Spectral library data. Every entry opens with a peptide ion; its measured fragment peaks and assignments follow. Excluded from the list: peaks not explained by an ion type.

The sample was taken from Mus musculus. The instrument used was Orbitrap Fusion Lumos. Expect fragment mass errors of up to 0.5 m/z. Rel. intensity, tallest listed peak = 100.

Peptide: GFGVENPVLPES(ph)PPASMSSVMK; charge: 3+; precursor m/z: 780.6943
129.13 55 y1-H2O
147.08 40 y1
205.16 62 b2
244.14 28 b3-H2O
262.10 60 b3
278.18 46 y2
551.33 30 y5
552.47 100 y11-H3PO4^2+
769.49 63 y7
770.44 29 y7 13C
840.43 41 y8
937.45 75 y9
938.44 57 y9 13C
1034.52 63 y10
1035.52 50 y10 13C
1330.60 43 y12
How sure: 0.99

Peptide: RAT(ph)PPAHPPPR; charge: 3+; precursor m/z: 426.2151
129.15 40 a1
175.07 30 y1
228.14 13 b2
233.77 33 y4^2+
272.16 35 y2
311.18 75 b3-H3PO4
351.22 11 y3-H2O
352.22 19 y3-NH3
369.22 44 y3
370.25 12 y3 13C
386.33 10 y7^2+
392.13 10 b3-NH3
408.27 16 b4-H3PO4
409.16 22 b3
466.30 100 y4
467.24 30 y4 13C
576.32 20 b6-H3PO4
674.36 13 y6 or b6
How sure: 0.99